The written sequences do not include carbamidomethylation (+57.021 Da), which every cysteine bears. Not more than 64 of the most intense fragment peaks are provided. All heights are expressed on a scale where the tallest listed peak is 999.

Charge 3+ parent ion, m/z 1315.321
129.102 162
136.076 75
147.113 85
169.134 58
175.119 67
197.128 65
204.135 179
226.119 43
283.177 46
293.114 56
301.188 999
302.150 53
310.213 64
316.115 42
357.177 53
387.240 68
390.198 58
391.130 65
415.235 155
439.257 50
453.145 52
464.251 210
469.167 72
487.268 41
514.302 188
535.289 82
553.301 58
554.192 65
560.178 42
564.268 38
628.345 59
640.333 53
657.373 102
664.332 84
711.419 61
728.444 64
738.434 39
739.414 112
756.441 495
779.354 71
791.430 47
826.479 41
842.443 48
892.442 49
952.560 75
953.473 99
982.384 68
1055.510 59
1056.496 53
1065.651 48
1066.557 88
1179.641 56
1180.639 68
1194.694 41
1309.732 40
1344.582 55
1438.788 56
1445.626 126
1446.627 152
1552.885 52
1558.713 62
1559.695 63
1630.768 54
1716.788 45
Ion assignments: {"y1-H2O": 129.102, "imm. Y": 136.076, "y1": 147.113, "int(VP-CO)": 169.134, "int(VP)": 197.128, "y2": 204.135, "b2-NH3": 226.119, "y3-H2O": 283.177, "int(YE)": 293.114, "y3": 301.188, "int(PFG)": 302.150, "int(LVP)": 310.213, "int(DEA)": 316.115, "int(LEN)": 357.177, "int(TCE)": 391.130, "int(PFGL)": 415.235, "int(PVLE)": 439.257, "int(CEY)": 453.145, "y4": 464.251, "b4": 487.268, "int(PFGLV)": 514.302, "y5": 535.289, "int(PVLEN)": 553.301, "int(TCEY)": 554.192, "int(PVLENS)": 640.333, "b6": 657.373, "y6": 664.332, "a7": 728.444, "b7-H2O": 738.434, "b7-NH3": 739.414, "b7": 756.441, "y7": 779.354, "y8": 892.442, "b9": 952.560, "y9": 1055.510, "b10": 1065.651, "b11": 1194.694, "y11": 1344.582, "y12": 1445.626, "y12 M+1": 1446.627, "y13": 1558.713, "y15": 1716.788}
Candidates, best first:
1. KNPFGLVPVLENSQGQLIYESAITCEYLDEAYPGK picked at isotope +1, favoured, 80%
2. KNPFGLVPVLEN(+0.98)SQGQLIYESAITCEYLDEAYPGK, outside chance, 5%
Organism: Homo sapiens

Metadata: The sample material stems from Homo sapiens. Protein cleavage by trypsin. Frag. method: HCD.